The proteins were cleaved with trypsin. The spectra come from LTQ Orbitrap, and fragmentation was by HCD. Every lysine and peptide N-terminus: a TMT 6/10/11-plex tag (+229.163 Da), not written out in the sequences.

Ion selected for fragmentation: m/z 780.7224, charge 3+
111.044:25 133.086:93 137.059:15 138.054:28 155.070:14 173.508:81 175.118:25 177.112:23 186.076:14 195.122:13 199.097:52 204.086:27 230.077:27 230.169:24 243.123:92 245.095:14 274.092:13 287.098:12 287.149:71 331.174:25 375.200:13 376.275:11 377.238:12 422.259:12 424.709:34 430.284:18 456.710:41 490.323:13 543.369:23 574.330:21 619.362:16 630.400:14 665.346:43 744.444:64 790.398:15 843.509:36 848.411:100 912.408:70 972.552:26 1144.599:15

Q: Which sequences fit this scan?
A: SLLSNVEGDNAVPM[+15.9949]QHNNR, 90%; SLLSNVEGDNAVP[+15.9949]MQHNNR, 5%
These differ only in where the modification sits.

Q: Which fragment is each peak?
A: 175.118 = y1 | 912.408 = y7 | 456.710 = y7(2+) | 430.284 = b2 | 543.369 = b3 | 630.400 = b4 | 744.444 = b5 | 843.509 = b6 | 972.552 = b7 | 1144.599 = b9 | 848.411 = y7-CH4SO | 424.709 = y7-CH4SO(2+) | 287.098 = int(GDN) | 230.169 = cleaved tag

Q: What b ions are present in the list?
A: b2, b3, b4, b5, b6, b7 and b9.

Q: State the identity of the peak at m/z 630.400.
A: m/z 630.400 is identified as b4, representing the first 4 residues (SLLS), charge 1+.

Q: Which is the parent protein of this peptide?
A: Carbonic anhydrase 1 (CA1, P00915), residues 229 to 247.

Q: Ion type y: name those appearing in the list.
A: y1 and y7.